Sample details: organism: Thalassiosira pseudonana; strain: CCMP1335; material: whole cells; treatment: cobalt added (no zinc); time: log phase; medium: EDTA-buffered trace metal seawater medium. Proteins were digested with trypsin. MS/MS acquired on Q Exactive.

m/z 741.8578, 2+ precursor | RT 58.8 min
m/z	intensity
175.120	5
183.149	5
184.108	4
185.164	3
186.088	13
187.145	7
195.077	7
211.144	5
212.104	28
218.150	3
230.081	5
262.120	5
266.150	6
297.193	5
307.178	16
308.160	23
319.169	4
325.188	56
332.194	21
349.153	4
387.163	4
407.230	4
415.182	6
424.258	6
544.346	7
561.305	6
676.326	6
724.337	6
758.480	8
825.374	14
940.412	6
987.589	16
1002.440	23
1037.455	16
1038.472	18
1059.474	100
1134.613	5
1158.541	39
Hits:
1. NPLVGPNDDELGSR - probable
Mods: none; Elemental formula: C61H99N19O24; Monoisotopic mass: 1481.7110 Da; Mass error: -6.7 ppm; Intensity explained: 68%; Bonds covered: 8 of 13; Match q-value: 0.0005; Observed mass: 1481.701 Da
Labelled peaks: 175.12 = y(1), 319.17 = y(3), 561.31 = y(5), 676.33 = y(6), 1002.44 = y(9), 1059.47 = y(10), 1158.54 = y(11), 212.10 = b(2), 325.19 = b(3), 424.26 = b(4), 195.08 = b(2)-NH3, 307.18 = b(3)-H2O, 308.16 = b(3)-NH3, 407.23 = b(4)-NH3, 184.11 = a(2), 297.19 = a(3), 183.15 = internal PL-CO, 211.14 = internal PL, 415.18 = internal DELG